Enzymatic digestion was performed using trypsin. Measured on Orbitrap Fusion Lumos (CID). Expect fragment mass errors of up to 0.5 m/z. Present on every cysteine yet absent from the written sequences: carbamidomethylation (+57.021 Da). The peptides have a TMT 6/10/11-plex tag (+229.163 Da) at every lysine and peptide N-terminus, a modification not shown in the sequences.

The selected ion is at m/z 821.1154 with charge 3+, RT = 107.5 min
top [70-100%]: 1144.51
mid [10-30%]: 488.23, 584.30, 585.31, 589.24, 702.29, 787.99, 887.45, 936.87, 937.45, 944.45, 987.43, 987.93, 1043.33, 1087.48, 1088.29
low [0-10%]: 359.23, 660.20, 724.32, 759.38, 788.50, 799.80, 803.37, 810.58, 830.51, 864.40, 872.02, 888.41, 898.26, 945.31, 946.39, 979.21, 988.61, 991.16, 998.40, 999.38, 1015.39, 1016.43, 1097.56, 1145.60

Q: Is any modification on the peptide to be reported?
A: None to report.

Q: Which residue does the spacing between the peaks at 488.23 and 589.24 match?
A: A residue mass of 101.05, that of threonine (T), matches the observed gap of 101.01.

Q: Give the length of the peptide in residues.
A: 22 amino acid residues.

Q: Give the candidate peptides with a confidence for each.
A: LIGAPPGYVGYEAGGQLTEAIR (99%)

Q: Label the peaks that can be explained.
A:
359.23 → y3+
488.23 → y4+
589.24 → y5+
702.29 → y6+
830.51 → y7+
887.45 → y8+
944.45 → y9+
1015.39 → y10+
1144.51 → y11+
584.30 → b4+
1097.56 → b9+
759.38 → b13++
787.99 → b14++
937.45 → b17++
987.93 → b18++
1087.48 → b20++
998.40 → y10-NH3+ or b8+
585.31 → b4+ isotope
888.41 → y8+ isotope
945.31 → y9+ isotope
1016.43 → y10+ isotope
1145.60 → y11+ isotope

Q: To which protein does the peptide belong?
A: ATPase (clpB, B1X5Q5), residues 652 to 673 (other genes whose proteins hold it: 1).